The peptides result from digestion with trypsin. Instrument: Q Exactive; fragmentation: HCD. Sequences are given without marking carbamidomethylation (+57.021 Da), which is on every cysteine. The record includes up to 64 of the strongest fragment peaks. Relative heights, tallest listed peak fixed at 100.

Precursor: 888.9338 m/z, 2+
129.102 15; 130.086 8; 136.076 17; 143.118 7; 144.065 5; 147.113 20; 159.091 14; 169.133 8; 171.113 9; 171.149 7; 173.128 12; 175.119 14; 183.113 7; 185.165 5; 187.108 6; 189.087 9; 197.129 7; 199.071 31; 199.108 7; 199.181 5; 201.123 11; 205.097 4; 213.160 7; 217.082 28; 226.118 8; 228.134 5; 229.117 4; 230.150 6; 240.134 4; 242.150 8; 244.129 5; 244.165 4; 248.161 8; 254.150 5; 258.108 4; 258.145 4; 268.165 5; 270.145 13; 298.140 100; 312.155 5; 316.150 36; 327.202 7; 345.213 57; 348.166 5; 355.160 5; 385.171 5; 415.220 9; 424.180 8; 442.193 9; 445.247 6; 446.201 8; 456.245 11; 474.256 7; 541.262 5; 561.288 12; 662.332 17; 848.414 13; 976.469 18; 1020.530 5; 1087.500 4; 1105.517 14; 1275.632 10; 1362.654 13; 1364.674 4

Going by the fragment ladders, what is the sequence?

Precursor at m/z 888.9338 and 2+, hence neutral mass 1775.853 Da.

y ladder from the C-terminus, baseline water + proton = 19.018:
y1 147.113: +128.095 = K
y2 248.161: +101.048 = T
y3 345.213: +97.052 = P
y4 474.256: +129.043 = E
y5 561.288: +87.032 = S
y6 662.332: +101.044 = T
y7 848.414: +186.082 = W
y? 976.469: +128.055 = a gap (could be Q, or A + G, in either order)
y? 1105.517: +129.048 = E
y? 1275.632: +170.115 = a gap (could be A + V, or G + L/I, in either order)
y? 1362.654: +87.022 = S
What remains between the final y ion and the whole peptide (MH+)? 414.21 = an unresolved gap

Stepping through the b ions from the N-terminus, beginning from a proton (1.007):
b2 217.082: +216.075 = a gap (could be D + T, or E + S, in either order)
b3 316.150: +99.068 = V
b4 415.220: +99.070 = V

Sequence with mass gaps: (216.075 Da)VVS(170.115 Da)E(128.055 Da)WTSEPTK.

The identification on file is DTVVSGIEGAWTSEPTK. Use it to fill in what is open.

- DT: calculated 216.075, observed 216.075
- GI: calculated 170.106, observed 170.115
- GA: calculated 128.059, observed 128.055
The peptide's calculated mass is 1775.858 Da.

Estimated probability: 0.99
Peak annotations:
mz,ion
298.140,b3-18
345.213,y3
316.150,b3
199.071,b2-18
217.082,b2
147.113,y1
976.469,y9
662.332,y6
129.102,y1-18
159.091,immonium W
1105.517,y10
1362.654,y13
848.414,y7
561.288,y5
173.128,int(TV-28)
201.123,int(TV)
456.245,y4-18
1275.632,y12
171.113,int(GI)
415.220,b4
189.087,a2
446.201,int(AWTS)
226.118,int(VSG-18)
130.086,y1-17
248.161,y2
183.113,int(TV-18)
327.202,y3-18
474.256,y4
143.118,int(GI-28)
199.108,int(PT)
230.150,y2-18
187.108,int(VS)
244.129,int(VSG)
541.262,b6-18
258.145,int(SGI)
240.134,int(SGI-18)
1087.500,y10-18
258.108,int(EGA)